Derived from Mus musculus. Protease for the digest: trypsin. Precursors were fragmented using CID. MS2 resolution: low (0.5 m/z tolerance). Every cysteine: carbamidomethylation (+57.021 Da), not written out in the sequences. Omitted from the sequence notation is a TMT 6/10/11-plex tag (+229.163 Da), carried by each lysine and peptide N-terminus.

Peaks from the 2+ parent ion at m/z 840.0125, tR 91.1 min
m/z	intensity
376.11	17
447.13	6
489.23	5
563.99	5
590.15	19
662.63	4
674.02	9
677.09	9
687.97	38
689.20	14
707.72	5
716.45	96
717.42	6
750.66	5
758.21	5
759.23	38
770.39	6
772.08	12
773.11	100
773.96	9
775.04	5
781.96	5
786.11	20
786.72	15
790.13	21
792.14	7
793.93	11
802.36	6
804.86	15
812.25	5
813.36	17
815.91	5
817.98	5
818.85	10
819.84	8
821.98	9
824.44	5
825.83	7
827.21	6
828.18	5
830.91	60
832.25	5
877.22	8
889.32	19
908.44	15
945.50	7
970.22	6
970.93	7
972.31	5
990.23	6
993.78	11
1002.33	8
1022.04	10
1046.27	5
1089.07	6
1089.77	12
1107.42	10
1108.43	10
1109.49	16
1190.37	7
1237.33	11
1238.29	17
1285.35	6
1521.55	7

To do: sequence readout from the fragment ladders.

The 2+ precursor ion, m/z 840.0125, has neutral mass 1678.010 Da.

Stepping through the y ions from the C-terminus, beginning from water plus a proton (19.018):
y1 376.11: +357.09 = K(+229.16)
y2 489.23: +113.12 = L/I
y3 590.15: +100.92 = T
y5 802.36: +212.21 = possibly D + P, or L/I + V (order not shown)
y6 889.32: +86.96 = S
y7 1002.33: +113.01 = L/I
End of the y ladder to MH+: 676.69 = unidentified residues

From a start of one proton (1.007), the b ions read from the N-terminal end:
b 563.99: +562.98 = unidentified residues
b 677.09: +113.10 = L/I
b 790.13: +113.04 = L/I
b 877.22: +87.09 = S
b 990.23: +113.01 = L/I
b 1190.37: +200.14 = possibly A + E, or L/I + S, or T + V (order not shown)
Last b -> MH+ - H2O (whole peptide): 470.64 = possibly K(+229.16) + L/I (order not shown)

The complement of y 590.15 lies 99.65 from b 990.23: V

Reading, N- to C-terminus: <562.98>LLSLVTLK (unresolved stretches are given as masses). Read L as L or I.

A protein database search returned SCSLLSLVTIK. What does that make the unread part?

Gap 562.98 -> (+229.16)-SC(+57.02)S (563.258)
Peptide mass: 1678.010 Da (calculated).

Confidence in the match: 99%
Ion assignments: 830.91 parent-H2O^2, 790.13 b5, 590.15 y3, 889.32 y6, 376.11 y1, 772.08 b5-H2O, 677.09 b4, 877.22 b6, 1002.33 y7, 1190.37 b9, 802.36 y5, 990.23 b7, 489.23 y2, 972.31 b7-H2O, 563.99 b3